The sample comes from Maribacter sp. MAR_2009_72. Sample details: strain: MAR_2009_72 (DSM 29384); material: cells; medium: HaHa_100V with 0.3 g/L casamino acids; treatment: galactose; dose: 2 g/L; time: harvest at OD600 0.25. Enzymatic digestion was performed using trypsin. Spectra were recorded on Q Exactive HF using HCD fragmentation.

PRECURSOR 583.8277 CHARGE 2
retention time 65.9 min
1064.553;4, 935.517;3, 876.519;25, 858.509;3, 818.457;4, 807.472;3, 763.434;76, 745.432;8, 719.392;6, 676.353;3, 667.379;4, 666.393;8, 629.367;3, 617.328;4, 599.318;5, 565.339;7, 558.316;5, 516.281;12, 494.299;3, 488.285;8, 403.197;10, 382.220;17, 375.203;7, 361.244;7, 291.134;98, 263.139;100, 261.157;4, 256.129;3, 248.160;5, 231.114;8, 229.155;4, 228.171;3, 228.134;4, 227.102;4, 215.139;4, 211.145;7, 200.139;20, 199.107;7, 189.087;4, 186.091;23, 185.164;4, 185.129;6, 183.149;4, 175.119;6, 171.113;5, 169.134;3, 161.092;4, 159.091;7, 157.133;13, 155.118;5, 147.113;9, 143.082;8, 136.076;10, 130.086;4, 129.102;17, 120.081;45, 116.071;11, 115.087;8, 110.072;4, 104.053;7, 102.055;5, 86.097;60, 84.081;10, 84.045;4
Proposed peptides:
#1 FE(+14.02)LPTGFLTK	fairly confident
Mods: methylation on E2
Monoisotopic mass: 1165.6383 Da
Intensity explained: 68%
Backbone bonds with an ion: 6 of 9
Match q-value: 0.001
Residues the ladder does not order: F1-E2, P4-T5, G6-F7
Labelled peaks: 147.113: y1; 248.160: y2; 361.244: y3; 565.339: y5; 763.434: y7; 382.220: y7²⁺; 876.519: y8; 291.134: b2; 129.102: y1-H2O; 130.086: y1-NH3; 858.509: y8-H2O; 263.139: a2; 171.113: int PT-CO; 183.149: int LP-CO; 199.107: int PT; 211.145: int LP; 215.139: int LT; 256.129: int PTG; 403.197: int PTGF; 516.281: int PTGFL; 617.328: int PTGFLT; 84.081: imm(K-NH3); 86.097: imm(L/I); 120.081: imm(F)